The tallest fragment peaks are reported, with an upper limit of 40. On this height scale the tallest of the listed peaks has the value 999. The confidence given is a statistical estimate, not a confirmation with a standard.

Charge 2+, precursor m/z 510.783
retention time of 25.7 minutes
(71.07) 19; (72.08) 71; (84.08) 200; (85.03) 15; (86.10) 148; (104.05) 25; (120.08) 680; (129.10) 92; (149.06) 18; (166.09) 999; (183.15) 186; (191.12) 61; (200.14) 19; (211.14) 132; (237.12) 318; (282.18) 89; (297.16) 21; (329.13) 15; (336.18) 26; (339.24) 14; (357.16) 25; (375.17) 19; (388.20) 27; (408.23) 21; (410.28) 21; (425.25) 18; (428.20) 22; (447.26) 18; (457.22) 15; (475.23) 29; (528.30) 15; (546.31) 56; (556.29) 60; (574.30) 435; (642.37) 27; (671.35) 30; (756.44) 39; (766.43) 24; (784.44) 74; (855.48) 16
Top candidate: KAGMSVPIAF 0.99
Formula: C47H77N11O12S
Theoretical neutral mass: 1019.5474 Da
Bond coverage: 7 of 9
Species: Nitrospira moscoviensis
Residues the ladder does not order: K1-A2, G3-M4
Fragment assignments:
* 166.09 = y1+
* 120.08 = F immonium
* 574.30 = b6+
* 237.12 = y2+
* 84.08 = K-NH3 immonium
* 183.15 = internal PI-CO
* 86.10 = L/I immonium
* 211.14 = internal PI
* 282.18 = internal PIA
* 784.44 = b8+
* 72.08 = V immonium
* 556.29 = b6-H2O+
* 546.31 = a6+
* 756.44 = a8+
* 671.35 = b7+
* 475.23 = b5+
* 388.20 = b4+
* 336.18 = b7++
* 104.05 = M immonium
* 766.43 = b8-H2O+
* 375.17 = internal GMSV
* 200.14 = b2+
* 447.26 = y4+
* 855.48 = b9+
* 457.22 = b5-H2O+

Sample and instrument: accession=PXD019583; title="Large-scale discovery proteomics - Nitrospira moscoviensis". This one is from Nitrospira moscoviensis. The peptides result from digestion with chymotrypsin. Source instrument: Q Exactive.